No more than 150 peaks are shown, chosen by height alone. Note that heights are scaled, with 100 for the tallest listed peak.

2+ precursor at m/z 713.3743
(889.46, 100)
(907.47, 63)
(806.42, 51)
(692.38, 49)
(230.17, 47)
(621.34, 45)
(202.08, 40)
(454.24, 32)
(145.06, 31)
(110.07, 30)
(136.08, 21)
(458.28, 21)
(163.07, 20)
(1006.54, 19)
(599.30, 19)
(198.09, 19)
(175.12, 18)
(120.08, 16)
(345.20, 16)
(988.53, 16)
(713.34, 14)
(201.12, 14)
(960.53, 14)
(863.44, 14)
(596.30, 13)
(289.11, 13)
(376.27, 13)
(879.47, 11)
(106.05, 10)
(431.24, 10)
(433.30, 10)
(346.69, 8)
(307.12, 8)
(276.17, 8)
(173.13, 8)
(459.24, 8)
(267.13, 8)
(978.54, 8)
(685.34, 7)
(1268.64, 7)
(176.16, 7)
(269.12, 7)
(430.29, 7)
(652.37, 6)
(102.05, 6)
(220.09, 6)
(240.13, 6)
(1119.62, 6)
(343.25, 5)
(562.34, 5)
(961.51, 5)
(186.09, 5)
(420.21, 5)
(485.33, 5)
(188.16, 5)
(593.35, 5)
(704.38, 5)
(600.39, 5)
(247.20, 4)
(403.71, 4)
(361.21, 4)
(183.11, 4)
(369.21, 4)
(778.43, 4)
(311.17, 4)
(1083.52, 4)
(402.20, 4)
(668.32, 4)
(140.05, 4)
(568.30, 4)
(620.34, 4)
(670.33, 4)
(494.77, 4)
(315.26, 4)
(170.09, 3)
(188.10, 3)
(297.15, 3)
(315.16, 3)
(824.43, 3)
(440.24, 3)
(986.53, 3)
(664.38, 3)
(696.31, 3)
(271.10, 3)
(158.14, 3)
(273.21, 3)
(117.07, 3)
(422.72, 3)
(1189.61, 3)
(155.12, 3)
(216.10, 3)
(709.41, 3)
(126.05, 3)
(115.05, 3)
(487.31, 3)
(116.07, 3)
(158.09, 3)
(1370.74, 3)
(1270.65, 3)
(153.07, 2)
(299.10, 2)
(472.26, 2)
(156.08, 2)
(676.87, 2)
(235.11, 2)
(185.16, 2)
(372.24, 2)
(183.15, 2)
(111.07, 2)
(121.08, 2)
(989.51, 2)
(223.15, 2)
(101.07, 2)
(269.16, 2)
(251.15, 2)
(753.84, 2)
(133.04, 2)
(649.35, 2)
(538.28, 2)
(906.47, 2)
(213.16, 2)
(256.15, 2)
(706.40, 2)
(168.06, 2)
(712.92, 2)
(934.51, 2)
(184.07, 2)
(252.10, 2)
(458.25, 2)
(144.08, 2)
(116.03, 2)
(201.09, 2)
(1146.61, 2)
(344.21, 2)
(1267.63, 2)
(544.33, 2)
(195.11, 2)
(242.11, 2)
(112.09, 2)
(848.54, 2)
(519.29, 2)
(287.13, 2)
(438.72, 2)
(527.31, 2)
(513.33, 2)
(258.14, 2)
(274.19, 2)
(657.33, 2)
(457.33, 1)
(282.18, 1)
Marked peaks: 106.05 y1, 115.05 int GG, 136.08 imm. Y, 145.06 y2-H2O, 158.09 int AN-CO, 163.07 y2, 173.13 int TV-CO, 183.11 int TV-H2O, 185.16 int VL-CO, 186.09 int AN, 188.10 int NT-CO, 198.09 int NT-H2O, 201.12 int TV, 202.08 y3-H2O, 213.16 int VL, 216.10 int NT, 220.09 y3, 230.17 tag ion, 235.11 int YA, 240.13 int LSG-H2O, 258.14 int LSG, 269.12 int ANT-H2O, 287.13 int ANT, 289.11 y4-H2O, 297.15 int NTV-H2O, 307.12 y4, 315.16 int NTV, 345.20 b1, 402.20 y5-H2O, 420.21 y5, 430.29 a2, 458.28 b2, 593.35 a3, 621.34 b3, 664.38 a4, 692.38 b4, 778.43 a5, 806.42 b5, 879.47 a6, 889.46 b6-H2O, 907.47 b6, 978.54 a7, 988.53 b7-H2O, 989.51 b7-NH3, 1006.54 b7, 1119.62 b8
Match: (tmt)-DLYANTVLSGGS
ID confidence: 99%
Alternative assignments: none
Elemental formula: C59[13C]4H101N14[15N]O22; Monoisotopic mass: 1424.7350 Da; Matched intensity: 59%; Bonds covered: 11 of 11; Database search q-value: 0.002; Observed mass: 1424.734 Da; Cleavage: one end was not made by the enzyme; Order not shown by the fragments: none

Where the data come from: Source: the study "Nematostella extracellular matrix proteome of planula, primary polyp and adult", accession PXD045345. Source species: Nematostella vectensis. The sample: material: decellularized mesoglea (extracellular matrix). Digestion protease: trypsin. The mass spectrometer used for acquisition was Q Exactive.